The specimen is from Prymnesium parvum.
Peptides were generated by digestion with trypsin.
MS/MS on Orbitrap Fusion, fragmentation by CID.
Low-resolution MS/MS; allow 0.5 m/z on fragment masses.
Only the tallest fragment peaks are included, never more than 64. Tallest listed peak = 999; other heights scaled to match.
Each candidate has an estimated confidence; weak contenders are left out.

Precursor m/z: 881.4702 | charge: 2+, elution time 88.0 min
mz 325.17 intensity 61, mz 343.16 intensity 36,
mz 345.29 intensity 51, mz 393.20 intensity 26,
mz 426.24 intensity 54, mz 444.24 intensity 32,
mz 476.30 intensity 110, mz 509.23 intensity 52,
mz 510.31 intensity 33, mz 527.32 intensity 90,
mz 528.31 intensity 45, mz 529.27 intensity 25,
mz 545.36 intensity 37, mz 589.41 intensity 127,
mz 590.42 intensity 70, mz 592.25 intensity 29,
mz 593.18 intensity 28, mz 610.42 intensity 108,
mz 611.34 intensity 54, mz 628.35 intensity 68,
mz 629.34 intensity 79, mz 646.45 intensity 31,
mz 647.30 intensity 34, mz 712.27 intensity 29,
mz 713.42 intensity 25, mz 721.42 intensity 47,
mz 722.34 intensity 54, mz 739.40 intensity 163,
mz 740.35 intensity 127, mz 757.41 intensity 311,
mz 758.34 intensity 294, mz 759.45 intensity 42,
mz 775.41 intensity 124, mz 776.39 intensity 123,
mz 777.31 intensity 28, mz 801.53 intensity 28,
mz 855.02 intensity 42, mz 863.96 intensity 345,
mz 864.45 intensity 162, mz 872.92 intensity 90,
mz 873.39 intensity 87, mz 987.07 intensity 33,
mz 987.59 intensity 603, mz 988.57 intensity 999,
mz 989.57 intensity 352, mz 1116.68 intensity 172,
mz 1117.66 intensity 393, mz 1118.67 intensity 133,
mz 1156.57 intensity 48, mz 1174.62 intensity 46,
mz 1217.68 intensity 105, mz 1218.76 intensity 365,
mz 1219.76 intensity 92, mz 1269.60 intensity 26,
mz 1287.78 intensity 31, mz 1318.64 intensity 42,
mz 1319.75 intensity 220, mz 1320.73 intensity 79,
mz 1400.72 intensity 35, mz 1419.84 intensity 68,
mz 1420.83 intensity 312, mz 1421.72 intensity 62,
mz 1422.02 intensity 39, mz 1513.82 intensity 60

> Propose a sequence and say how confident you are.
AATVTTTEPTTVLMLGR
Confidence: 99%

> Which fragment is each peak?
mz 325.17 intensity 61 b4-H2O, mz 343.16 intensity 36 b4,
mz 345.29 intensity 51 y3, mz 393.20 intensity 26 n/a,
mz 426.24 intensity 54 b5-H2O, mz 444.24 intensity 32 b5,
mz 476.30 intensity 110 y4, mz 509.23 intensity 52 n/a,
mz 510.31 intensity 33 n/a, mz 527.32 intensity 90 b6-H2O,
mz 528.31 intensity 45 n/a, mz 529.27 intensity 25 n/a,
mz 545.36 intensity 37 b6, mz 589.41 intensity 127 y5,
mz 590.42 intensity 70 n/a, mz 592.25 intensity 29 n/a,
mz 593.18 intensity 28 n/a, mz 610.42 intensity 108 n/a,
mz 611.34 intensity 54 n/a, mz 628.35 intensity 68 b7-H2O,
mz 629.34 intensity 79 b7-NH3, mz 646.45 intensity 31 b7,
mz 647.30 intensity 34 n/a, mz 712.27 intensity 29 n/a,
mz 713.42 intensity 25 n/a, mz 721.42 intensity 47 n/a,
mz 722.34 intensity 54 n/a, mz 739.40 intensity 163 n/a,
mz 740.35 intensity 127 n/a, mz 757.41 intensity 311 b8-H2O,
mz 758.34 intensity 294 n/a, mz 759.45 intensity 42 n/a,
mz 775.41 intensity 124 b8, mz 776.39 intensity 123 n/a,
mz 777.31 intensity 28 n/a, mz 801.53 intensity 28 n/a,
mz 855.02 intensity 42 n/a, mz 863.96 intensity 345 n/a,
mz 864.45 intensity 162 n/a, mz 872.92 intensity 90 n/a,
mz 873.39 intensity 87 n/a, mz 987.07 intensity 33 n/a,
mz 987.59 intensity 603 y9, mz 988.57 intensity 999 n/a,
mz 989.57 intensity 352 n/a, mz 1116.68 intensity 172 y10,
mz 1117.66 intensity 393 n/a, mz 1118.67 intensity 133 n/a,
mz 1156.57 intensity 48 b12-NH3, mz 1174.62 intensity 46 n/a,
mz 1217.68 intensity 105 y11, mz 1218.76 intensity 365 n/a,
mz 1219.76 intensity 92 n/a, mz 1269.60 intensity 26 n/a,
mz 1287.78 intensity 31 n/a, mz 1318.64 intensity 42 y12,
mz 1319.75 intensity 220 n/a, mz 1320.73 intensity 79 n/a,
mz 1400.72 intensity 35 b14-NH3, mz 1419.84 intensity 68 y13,
mz 1420.83 intensity 312 n/a, mz 1421.72 intensity 62 n/a,
mz 1422.02 intensity 39 n/a, mz 1513.82 intensity 60 b15-NH3

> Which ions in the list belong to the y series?
y3, y4, y5, y9, y10, y11, y12 and y13.

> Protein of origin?
Cyclic nucleotide-binding domain-containing protein (AB1Y20_006980, A0AB34J013), residues 309 to 325.